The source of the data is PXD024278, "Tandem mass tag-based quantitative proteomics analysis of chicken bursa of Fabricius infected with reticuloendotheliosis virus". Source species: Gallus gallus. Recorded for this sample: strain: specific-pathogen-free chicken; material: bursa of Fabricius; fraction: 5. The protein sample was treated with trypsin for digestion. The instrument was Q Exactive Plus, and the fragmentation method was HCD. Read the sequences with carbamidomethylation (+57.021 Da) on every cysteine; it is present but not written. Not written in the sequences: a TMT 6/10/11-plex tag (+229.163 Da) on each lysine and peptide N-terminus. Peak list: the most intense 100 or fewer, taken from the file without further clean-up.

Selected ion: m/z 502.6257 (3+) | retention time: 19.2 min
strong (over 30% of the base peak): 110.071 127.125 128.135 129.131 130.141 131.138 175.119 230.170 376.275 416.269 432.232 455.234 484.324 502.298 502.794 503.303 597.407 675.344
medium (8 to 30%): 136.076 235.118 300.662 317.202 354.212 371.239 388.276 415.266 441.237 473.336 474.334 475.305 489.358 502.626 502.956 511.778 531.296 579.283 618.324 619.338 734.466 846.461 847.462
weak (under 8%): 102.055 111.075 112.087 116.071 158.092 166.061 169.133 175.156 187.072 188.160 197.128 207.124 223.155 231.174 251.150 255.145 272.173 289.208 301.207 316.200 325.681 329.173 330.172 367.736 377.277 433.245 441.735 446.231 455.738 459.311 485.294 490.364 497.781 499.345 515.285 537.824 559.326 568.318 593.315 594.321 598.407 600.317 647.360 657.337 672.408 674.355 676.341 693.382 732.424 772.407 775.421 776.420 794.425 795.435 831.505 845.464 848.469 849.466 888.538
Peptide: SDVSGPHLLPVR (confident)
Modified residues: only the fixed ones; Molecular formula: C64[13C]4H113N18[15N]O19; Monoisotopic mass: 1504.8565 Da; Intensity explained: 54%; From protein: NAD kinase 2, mitochondrial (NADK2, A0A8V0YUH5); Observed mass: 1504.855 Da
Fragment matches: Imm-H 110.071 | Imm-H 13C 111.075 | Imm-R-NH3 112.087 | tag reporter 127.125 | tag reporter 128.135 | tag reporter 129.131 | tag reporter 130.141 | tag reporter 131.138 | y1-NH3 158.092 | int PV-CO 169.133 | y1 175.119 | int PV 197.128 | int PH-CO 207.124 | int HL-CO 223.155 | tag ion 230.170 | tag ion 13C 231.174 | int PH 235.118 | int HL 251.150 | a1 289.208 | b1 317.202 | y3-NH3 354.212 | y6++ 367.736 | y3 371.239 | b2 432.232 | b7-H2O++ 446.231 | b7++ 455.234 | b7++ 13C 455.738 | y4 484.324 | precursor+++ 502.626 | precursor+++ 13C 502.956 | b8++ 511.778 | b3 531.296 | y10++ 537.824 | b9++ 568.318 | y5 597.407 | y5 13C 598.407 | b4-H2O 600.317 | b4 618.324 | b5-H2O 657.337 | b5 675.344 | b5 13C 676.341 | y6 734.466 | b6 772.407 | y8 888.538